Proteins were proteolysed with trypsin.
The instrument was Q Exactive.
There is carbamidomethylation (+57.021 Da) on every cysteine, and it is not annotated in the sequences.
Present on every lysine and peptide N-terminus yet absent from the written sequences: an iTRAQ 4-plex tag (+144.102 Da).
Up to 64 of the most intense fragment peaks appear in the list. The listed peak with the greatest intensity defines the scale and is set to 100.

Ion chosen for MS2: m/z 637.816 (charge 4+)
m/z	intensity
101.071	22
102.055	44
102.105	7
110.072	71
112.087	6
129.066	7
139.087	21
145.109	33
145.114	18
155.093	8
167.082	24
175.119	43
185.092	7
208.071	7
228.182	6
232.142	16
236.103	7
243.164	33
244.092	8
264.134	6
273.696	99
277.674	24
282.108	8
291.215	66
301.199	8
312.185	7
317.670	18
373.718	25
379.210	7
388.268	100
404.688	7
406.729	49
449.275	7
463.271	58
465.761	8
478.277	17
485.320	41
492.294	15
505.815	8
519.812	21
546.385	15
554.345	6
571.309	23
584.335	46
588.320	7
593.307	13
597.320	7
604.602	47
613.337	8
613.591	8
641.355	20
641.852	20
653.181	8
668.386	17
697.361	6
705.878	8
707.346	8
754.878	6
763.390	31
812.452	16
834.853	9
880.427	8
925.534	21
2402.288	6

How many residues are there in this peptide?
A total of 17 residues.

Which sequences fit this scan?
HKEELLENEDEQNS[Phospho]PPK (firm)

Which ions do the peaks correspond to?
  291.22 y1
  388.27 y2
  485.32 y3
  243.16 y3++
  812.45 b4
  406.73 b4++
  925.53 b5
  463.27 b5++
  519.81 b6++
  584.34 b7++
  641.36 b8++
  705.88 b9++
  763.39 b10++
  554.35 y4-H3PO4
  277.67 y4-H3PO4++
  668.39 y5-H3PO4
  697.36 b9-NH3++
  754.88 b10-NH3++
  244.09 int(EN)
  101.07 immonium Q
  102.06 immonium E
  110.07 immonium H
  145.11 tag ion
  641.85 b8++ isotope

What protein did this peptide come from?
Sister chromatid cohesion protein PDS5 homolog B (Pds5b, Q4VA53), residues 1268 to 1284.

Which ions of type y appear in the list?
y1, y2 and y3.